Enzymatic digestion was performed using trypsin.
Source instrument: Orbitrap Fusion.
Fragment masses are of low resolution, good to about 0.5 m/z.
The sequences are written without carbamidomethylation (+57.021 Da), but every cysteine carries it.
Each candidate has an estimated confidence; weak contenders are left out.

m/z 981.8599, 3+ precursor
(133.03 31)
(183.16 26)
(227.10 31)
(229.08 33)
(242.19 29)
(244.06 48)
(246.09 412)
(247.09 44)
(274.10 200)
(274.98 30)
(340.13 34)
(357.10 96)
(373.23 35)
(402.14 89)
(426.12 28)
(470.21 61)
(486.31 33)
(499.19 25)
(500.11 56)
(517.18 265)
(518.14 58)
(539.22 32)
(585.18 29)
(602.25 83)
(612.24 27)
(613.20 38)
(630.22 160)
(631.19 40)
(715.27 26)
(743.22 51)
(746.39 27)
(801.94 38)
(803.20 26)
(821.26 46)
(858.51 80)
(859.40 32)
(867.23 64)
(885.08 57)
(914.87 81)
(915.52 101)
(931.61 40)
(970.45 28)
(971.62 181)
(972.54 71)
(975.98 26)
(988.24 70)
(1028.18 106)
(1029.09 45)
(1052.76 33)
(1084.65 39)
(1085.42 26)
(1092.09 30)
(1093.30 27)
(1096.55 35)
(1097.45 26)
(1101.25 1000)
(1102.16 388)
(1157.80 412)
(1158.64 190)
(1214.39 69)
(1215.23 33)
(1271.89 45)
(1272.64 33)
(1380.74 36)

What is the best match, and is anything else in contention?
CIQDILPELEAGSHPEALSHFLLLLK [0.99]

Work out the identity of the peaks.
ion	m/z
y20 2+	1101.25
a2	246.09
y21 2+	1157.80
b4	517.18
b2	274.10
b5	630.22
b3	402.14
a5	602.25
y18 2+	988.24
y22 2+	1214.39
b4 iso1	518.14
b4-NH3	500.11
b6	743.22
y23 2+	1271.89
y17 2+	931.61
b5 iso1	631.19
b5-NH3	613.20
y12	1380.74
y3	373.23
y19 2+	1052.76
y4	486.31
a1	133.03
y20-H2O 2+	1092.09
y2-H2O	242.19
y8	970.45
b5-H2O	612.24
y6	746.39
b4-H2O	499.19

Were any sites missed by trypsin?
No, none.

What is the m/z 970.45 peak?
Peak at m/z 970.45, assigned y8: the last 8 residues (SHFLLLLK), charge 1+.